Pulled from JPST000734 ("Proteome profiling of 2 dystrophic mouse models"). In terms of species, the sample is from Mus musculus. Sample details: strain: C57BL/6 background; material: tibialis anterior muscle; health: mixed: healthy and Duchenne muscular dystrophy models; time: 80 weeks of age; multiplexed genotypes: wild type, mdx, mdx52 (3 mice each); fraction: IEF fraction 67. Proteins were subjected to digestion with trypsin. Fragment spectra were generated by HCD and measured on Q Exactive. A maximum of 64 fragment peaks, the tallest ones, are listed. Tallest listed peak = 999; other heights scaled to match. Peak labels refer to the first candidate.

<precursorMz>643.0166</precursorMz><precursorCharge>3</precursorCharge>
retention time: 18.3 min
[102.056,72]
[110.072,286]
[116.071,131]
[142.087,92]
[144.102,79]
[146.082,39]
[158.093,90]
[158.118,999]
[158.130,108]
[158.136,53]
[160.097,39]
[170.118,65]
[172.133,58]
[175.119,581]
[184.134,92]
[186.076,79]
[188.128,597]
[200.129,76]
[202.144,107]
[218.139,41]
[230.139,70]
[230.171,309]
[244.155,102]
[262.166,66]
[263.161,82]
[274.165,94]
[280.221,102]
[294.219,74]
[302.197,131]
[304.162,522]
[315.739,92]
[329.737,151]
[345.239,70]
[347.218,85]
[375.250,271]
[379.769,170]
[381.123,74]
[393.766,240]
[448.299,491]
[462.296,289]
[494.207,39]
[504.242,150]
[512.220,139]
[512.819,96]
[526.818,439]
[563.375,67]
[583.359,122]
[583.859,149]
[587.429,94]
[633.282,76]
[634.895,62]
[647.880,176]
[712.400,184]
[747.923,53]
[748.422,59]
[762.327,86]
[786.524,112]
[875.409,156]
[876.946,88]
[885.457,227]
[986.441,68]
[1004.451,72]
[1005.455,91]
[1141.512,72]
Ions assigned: 102.056 [immonium E] | 110.072 [immonium H] | 158.093 [y1-NH3] | 175.119 [y1] | 230.171 [cleaved tag] | 294.219 [b1^2] | 304.162 [y2] | 329.737 [b2^2] | 393.766 [b3^2] | 462.296 [b4^2] | 504.242 [y4] | 526.818 [b5^2] | 583.359 [b6^2] | 583.859 [b6^2 M+1] | 587.429 [b1] | 633.282 [y5] | 647.880 [b7^2] | 712.400 [b8^2] | 747.923 [b9^2] | 748.422 [b9^2 M+1] | 762.327 [y6] | 786.524 [b3] | 875.409 [y7] | 986.441 [y8-H2O] | 1004.451 [y8] | 1005.455 [y8 M+1] | 1141.512 [y9]
Proposed peptide: (+229.16)-K(+229.16)AQHELEEAEER
How sure: 0.99
Runners-up: none
Modified residues: a TMT 6/10/11-plex tag on the N-terminus and a TMT 6/10/11-plex tag on K1
Calculated monoisotopic mass: 1926.0212 Da
Precursor error: +3.5 ppm
Matched intensity: 48%
Backbone bonds with an ion: 11 of 11
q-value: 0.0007
Protein match: Myosin-3 (Myh3, P13541)
Location: 1899-1910
Taxon: Mus musculus
Precursor neutral mass: 1926.028 Da